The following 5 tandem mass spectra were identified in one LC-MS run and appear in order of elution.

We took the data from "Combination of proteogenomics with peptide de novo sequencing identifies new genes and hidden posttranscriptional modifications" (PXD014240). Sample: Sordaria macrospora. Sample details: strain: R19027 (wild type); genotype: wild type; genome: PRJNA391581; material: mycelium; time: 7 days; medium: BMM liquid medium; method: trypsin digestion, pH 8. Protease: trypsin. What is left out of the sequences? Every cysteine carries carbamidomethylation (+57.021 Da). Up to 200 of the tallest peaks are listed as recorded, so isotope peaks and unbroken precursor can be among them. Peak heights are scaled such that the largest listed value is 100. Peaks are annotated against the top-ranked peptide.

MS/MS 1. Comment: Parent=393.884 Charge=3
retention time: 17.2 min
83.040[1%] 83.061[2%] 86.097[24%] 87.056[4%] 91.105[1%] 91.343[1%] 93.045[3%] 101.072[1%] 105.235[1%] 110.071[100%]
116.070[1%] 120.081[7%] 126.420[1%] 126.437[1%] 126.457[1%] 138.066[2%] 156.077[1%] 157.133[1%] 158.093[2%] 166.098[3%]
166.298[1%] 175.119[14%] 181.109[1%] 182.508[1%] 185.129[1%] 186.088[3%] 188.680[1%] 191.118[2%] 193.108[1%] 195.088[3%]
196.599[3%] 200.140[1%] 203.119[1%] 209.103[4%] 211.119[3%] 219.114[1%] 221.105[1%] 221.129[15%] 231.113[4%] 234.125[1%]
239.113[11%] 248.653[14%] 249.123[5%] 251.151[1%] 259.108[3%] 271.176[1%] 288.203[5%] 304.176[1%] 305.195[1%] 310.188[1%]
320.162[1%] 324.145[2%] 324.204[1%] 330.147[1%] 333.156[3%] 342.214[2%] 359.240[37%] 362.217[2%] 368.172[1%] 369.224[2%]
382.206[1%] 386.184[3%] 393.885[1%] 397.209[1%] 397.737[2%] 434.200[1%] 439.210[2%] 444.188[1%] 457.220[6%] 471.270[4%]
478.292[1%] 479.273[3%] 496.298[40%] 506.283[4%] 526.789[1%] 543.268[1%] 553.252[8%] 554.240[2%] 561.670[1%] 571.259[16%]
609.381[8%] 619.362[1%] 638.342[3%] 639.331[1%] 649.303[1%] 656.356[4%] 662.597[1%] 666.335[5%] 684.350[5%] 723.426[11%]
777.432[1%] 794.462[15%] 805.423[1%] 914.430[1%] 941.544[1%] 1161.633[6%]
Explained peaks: 175.119 (y1); 288.203 (y2); 359.240 (y3); 496.298 (y4); 248.653 (y4(2+)); 609.381 (y5); 305.195 (y5(2+)); 723.426 (y6); 362.217 (y6(2+)); 794.462 (y7); 397.737 (y7(2+)); 471.270 (y8(2+)); 239.113 (b2); 386.184 (b3); 457.220 (b4); 571.259 (b5); 684.350 (b6); 158.093 (y1-NH3); 271.176 (y2-NH3); 342.214 (y3-NH3); 479.273 (y4-NH3); 777.432 (y7-NH3); 221.105 (b2-H2O); 368.172 (b3-H2O); 439.210 (b4-H2O); 553.252 (b5-H2O); 554.240 (b5-NH3); 666.335 (b6-H2O); 211.119 (a2); 543.268 (a5); 656.356 (a6); 393.885 (precursor(3+)); 157.133 (int. AL-CO); 181.109 (int. HA-CO); 185.129 (int. AL); 186.088 (int. AN); 191.118 (int. FA-CO); 209.103 (int. HA); 219.114 (int. FA); 221.129 (int. TF-CO); 231.113 (int. TF-H2O); 249.123 (int. TF); 251.151 (int. IH); 320.162 (int. TFA); 333.156 (int. FAN); 434.200 (int. TFAN); 86.097 (L/I immonium); 87.056 (N immonium); 110.071 (H immonium); 120.081 (F immonium)
Peptide call: HTFANIHALR - 99%
Mods: none
Calculated monoisotopic mass: 1178.6309 Da
Intensity explained: 87%
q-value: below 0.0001
Protein: Myotubularin phosphatase domain-containing protein (SMACR_01920, A0A8S8ZGL7)
Stretches of unproven order: H1-T2

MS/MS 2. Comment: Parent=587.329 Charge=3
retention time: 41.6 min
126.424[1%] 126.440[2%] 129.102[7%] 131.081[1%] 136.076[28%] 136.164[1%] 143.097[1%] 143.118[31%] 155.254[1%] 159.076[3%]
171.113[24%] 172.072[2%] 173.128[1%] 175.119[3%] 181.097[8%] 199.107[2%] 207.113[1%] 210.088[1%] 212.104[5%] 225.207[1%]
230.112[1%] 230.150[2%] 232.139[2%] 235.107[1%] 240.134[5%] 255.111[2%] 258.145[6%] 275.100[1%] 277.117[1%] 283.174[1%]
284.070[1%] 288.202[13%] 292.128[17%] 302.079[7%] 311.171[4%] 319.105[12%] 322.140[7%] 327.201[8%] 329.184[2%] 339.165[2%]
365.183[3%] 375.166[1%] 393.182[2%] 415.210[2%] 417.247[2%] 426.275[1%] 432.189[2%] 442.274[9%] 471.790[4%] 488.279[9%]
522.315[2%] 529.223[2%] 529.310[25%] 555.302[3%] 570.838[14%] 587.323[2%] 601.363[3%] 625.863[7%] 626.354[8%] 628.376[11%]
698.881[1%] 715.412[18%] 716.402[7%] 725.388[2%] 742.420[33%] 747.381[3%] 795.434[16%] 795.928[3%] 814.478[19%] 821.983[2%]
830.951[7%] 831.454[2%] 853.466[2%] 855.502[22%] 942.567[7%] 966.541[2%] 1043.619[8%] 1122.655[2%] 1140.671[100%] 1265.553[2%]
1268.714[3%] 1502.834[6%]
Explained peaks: 175.119 (y1); 288.202 (y2); 417.247 (y3); 488.279 (y4); 601.363 (y5); 715.412 (y6); 814.478 (y7); 942.567 (y8); 471.790 (y8(2+)); 1043.619 (y9); 522.315 (y9(2+)); 1140.671 (y10); 570.838 (y10(2+)); 1268.714 (y11); 716.402 (y12(2+)); 1502.834 (y13); 795.434 (y14(2+)); 830.951 (y15(2+)); 171.113 (b2); 258.145 (b3); 329.184 (b4); 1122.655 (y10-H2O); 625.863 (y11-H2O(2+)); 626.354 (y11-NH3(2+)); 240.134 (b3-H2O); 311.171 (b4-H2O); 143.118 (a2); 230.150 (a3); 131.081 (int. AS-CO); 159.076 (int. AS); 181.097 (int. PT-H2O); 199.107 (int. PT); 207.113 (int. AY-CO); 212.104 (int. ASA-H2O); 230.112 (int. ASA); 235.107 (int. AY); 292.128 (int. YQ); 322.140 (int. SAY); 327.201 (int. PTK); 136.076 (Y immonium); 831.454 (y15(2+) M+1)
Peptide call: VASAYQPTKVNIAELR - 99%
Mods: none
Calculated monoisotopic mass: 1758.9628 Da
Intensity explained: 70%
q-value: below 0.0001
Protein: Uncharacterized protein (SMACR_08461, A0A8S8ZEN4)
Stretches of unproven order: none

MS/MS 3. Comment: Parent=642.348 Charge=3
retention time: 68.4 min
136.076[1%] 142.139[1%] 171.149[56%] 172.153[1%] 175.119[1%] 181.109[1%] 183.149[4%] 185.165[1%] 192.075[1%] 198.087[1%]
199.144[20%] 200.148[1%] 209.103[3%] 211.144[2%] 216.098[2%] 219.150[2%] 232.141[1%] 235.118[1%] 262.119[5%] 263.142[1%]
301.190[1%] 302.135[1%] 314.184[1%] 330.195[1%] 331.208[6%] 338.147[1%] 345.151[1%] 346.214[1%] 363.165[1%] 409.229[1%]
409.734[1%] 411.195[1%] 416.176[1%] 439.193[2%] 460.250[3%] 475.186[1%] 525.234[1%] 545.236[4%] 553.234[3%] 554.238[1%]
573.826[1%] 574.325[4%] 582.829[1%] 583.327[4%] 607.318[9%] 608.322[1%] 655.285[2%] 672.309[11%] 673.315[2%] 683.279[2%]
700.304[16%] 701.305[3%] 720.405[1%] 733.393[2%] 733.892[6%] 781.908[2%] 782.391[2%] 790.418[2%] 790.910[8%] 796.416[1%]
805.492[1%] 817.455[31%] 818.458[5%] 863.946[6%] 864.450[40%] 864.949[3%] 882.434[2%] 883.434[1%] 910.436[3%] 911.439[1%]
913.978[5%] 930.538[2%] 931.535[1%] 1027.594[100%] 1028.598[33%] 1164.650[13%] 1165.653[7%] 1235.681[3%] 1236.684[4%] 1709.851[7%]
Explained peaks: 175.119 (y1); 232.141 (y2); 331.208 (y3); 607.318 (y5); 720.405 (y6); 817.455 (y7); 409.229 (y7(2+)); 930.538 (y8); 1027.594 (y9); 1164.650 (y10); 582.829 (y10(2+)); 1235.681 (y11); 790.418 (y14(2+)); 863.946 (y15(2+)); 199.144 (b2); 346.214 (b3); 460.250 (b4); 733.393 (b13(2+)); 314.184 (y3-NH3); 573.826 (y10-H2O(2+)); 781.908 (y14-NH3(2+)); 1709.851 (y15-NH3); 171.149 (a2); 181.109 (int. AH-CO); 183.149 (int. PL-CO); 198.087 (int. NT-H2O); 209.103 (int. AH); 211.144 (int. PL); 216.098 (int. NT); 235.118 (int. HP); 262.119 (int. FN); 302.135 (int. TEA); 338.147 (int. EAH); 363.165 (int. FNT); 416.176 (int. NTEA); 439.193 (int. TEAH); 172.153 (a2 M+1); 200.148 (b2 M+1); 608.322 (y5 M+1); 818.458 (y7 M+1); 931.535 (y8 M+1); 1028.598 (y9 M+1); 1165.653 (y10 M+1); 1236.684 (y11 M+1)
Peptide call: VVFNTEAHPLPIFEVGR - 99%
Mods: none
Calculated monoisotopic mass: 1924.0207 Da
Intensity explained: 72%
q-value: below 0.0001
Protein: alpha-1,2-Mannosidase (SMACR_04842, A0A8S8ZWF8)
Stretches of unproven order: T5-E6

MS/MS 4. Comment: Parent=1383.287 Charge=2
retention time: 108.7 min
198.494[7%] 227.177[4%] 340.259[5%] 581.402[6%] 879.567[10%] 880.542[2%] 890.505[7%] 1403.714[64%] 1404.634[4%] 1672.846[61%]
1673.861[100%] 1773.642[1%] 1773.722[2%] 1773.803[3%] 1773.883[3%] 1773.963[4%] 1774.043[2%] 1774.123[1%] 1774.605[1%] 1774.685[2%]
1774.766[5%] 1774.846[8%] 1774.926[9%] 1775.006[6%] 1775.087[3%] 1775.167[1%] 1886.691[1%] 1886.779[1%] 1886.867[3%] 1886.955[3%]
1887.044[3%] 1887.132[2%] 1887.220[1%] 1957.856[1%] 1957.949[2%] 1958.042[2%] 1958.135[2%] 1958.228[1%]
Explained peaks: 890.505 (y8); 1403.714 (y14); 1672.846 (y17); 1773.883 (y18); 1958.042 (y20); 227.177 (b2); 340.259 (b3); 581.402 (b5); 879.567 (b8); 1673.861 (y17 M+1)
Peptide call: LLLLQLNALTPTAPGSASNPSLFSLAR - 90%
Mods: none
Calculated monoisotopic mass: 2764.5487 Da
Intensity explained: 77%
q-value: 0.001
Protein: CSN8/PSMD8/EIF3K domain-containing protein (SMACR_03534, A0A8S9A2V4)
Stretches of unproven order: L4-Q5, L6-N7, P11-A13, P14-N19, P20-R27

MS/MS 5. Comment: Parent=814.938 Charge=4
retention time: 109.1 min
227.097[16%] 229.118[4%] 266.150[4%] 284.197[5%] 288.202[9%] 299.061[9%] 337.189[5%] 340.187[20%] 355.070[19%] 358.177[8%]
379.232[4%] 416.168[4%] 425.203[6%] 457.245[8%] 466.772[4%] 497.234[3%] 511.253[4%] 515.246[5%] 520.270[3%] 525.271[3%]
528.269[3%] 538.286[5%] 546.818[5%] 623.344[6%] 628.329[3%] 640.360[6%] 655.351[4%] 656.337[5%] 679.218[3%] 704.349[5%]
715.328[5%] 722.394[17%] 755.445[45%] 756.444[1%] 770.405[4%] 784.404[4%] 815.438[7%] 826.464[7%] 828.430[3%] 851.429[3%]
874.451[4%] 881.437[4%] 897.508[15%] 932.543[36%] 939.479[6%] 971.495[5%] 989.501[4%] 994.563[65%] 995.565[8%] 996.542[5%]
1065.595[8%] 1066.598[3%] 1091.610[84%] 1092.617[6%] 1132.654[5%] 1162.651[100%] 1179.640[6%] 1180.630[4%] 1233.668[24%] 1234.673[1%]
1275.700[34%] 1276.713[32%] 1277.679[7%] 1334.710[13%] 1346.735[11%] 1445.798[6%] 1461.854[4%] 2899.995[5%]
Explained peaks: 288.202 (y2); 755.445 (y6); 826.464 (y7); 897.508 (y8); 994.563 (y9); 1091.610 (y10); 1275.700 (y12); 416.168 (b5); 515.246 (b6); 628.329 (b7); 874.451 (b9); 528.269 (y4-NH3); 497.234 (b6-H2O); 971.495 (b10-NH3); 266.150 (int. PPA); 337.189 (int. PPAA); 340.187 (int. PEL); 358.177 (int. PPY); 425.203 (int. PTPE); 457.245 (int. PPYV); 538.286 (int. PTPEL); 756.444 (y6 M+1); 995.565 (y9 M+1); 1092.617 (y10 M+1); 1276.713 (y12 M+1)
Peptide call: GGSVDVLVFNPPYVPTPELPSPPAAPLQELR - 90%
Mods: none
Calculated monoisotopic mass: 3255.7180 Da
Intensity explained: 49%
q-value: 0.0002
Protein: Uncharacterized protein (SMACR_00434, A0A8S8ZMK9)
Stretches of unproven order: G1-D5, V8-F9, N10-L19, P20-S21, P26-E29, L30-R31